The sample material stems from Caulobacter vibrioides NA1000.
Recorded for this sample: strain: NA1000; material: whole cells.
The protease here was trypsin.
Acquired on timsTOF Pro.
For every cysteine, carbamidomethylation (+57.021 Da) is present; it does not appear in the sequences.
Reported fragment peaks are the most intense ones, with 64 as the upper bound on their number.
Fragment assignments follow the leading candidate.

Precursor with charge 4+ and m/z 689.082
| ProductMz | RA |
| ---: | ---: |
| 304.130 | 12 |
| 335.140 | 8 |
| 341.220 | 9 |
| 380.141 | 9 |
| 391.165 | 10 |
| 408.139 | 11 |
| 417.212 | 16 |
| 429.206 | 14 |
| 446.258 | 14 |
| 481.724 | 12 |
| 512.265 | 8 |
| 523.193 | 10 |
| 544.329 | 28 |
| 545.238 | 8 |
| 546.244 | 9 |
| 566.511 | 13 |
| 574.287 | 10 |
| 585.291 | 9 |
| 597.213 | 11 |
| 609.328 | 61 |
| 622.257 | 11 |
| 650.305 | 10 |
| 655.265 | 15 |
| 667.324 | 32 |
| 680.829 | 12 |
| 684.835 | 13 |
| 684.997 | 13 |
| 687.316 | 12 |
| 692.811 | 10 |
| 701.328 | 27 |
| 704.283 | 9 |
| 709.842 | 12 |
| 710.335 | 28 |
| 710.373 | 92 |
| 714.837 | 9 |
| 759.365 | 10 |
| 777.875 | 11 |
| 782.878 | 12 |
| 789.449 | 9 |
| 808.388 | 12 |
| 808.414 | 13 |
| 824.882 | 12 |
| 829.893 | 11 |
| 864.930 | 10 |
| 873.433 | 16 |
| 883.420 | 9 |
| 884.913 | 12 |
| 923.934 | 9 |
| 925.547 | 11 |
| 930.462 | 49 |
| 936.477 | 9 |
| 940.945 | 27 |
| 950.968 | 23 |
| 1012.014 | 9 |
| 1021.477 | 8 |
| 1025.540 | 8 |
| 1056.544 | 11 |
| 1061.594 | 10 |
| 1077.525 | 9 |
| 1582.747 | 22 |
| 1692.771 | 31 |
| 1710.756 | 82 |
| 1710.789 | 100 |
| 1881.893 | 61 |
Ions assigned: 446.258 is y4; 512.265 is int. FIHN; 609.328 is y5; 684.835 is precursor-NH3++++; 701.328 is b13-NH3++; 709.842 is b13++; 710.373 is y6; 873.433 is y7; 930.462 is y8; 940.945 is b17++; 1025.540 is y9-H2O; 1692.771 is b15-H2O; 1710.789 is b15
Putative IDs:
* GSKDDFGFIHNLSYELGYTYGELK	90%
Mods: none | Elemental formula: C127H181N29O40 | Calculated mass: 2752.3021 Da | Matched intensity: 38% | Backbone bonds with an ion: 7 of 23 | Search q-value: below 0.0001 | Order not fixed by the main ion series: G1-S13, Y14-E15, G21-K24